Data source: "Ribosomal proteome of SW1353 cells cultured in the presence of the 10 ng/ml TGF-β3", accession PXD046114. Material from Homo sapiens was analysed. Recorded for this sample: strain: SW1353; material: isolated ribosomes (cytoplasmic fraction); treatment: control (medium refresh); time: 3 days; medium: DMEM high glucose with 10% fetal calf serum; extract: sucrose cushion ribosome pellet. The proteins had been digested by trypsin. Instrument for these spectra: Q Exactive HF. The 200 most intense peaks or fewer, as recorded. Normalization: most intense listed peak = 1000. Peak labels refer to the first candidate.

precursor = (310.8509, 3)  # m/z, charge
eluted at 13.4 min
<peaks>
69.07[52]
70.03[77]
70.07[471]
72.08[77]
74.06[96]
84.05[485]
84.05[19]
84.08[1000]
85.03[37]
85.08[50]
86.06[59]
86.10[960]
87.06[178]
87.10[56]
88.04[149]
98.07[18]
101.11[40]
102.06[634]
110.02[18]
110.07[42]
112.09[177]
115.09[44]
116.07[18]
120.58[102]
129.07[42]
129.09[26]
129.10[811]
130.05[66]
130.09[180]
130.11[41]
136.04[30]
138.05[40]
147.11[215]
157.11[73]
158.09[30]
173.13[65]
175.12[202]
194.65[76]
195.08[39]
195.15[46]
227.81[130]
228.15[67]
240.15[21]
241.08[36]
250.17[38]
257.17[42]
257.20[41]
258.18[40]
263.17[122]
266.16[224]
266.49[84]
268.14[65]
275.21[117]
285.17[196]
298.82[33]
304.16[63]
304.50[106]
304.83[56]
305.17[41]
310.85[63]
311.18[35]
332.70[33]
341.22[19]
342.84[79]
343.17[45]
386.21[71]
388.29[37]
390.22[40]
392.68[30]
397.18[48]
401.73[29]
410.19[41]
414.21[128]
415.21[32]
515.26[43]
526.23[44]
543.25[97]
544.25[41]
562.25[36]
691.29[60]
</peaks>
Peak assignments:
74.06,y1++
84.05,immonium E-H2O
84.08,immonium K-NH3
85.08,immonium K-NH3 isotope
86.10,immonium L/I
87.10,immonium L/I isotope
101.11,immonium K
102.06,immonium E
112.09,immonium R-NH3
129.10,y1-H2O
130.09,y1-NH3
130.11,y1-H2O isotope
147.11,y1
194.65,y3++
250.17,y4-H2O++
257.17,a2
257.20,y2-H2O
258.18,y2-NH3
268.14,b2-NH3
275.21,y2
285.17,b2
310.85,prec+++
311.18,prec+++ isotope
386.21,a3
388.29,y3
397.18,b3-NH3
414.21,b3
515.26,a4
526.23,b4-NH3
543.25,b4
Possible sequences:
1. RQEEIKK (98%)
Formula: C39H71N13O13 | Theoretical neutral mass: 929.5294 Da | Precursor mass error: +1.5 ppm | Matched intensity: 63% | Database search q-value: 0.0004 | Neutral mass: 929.531 Da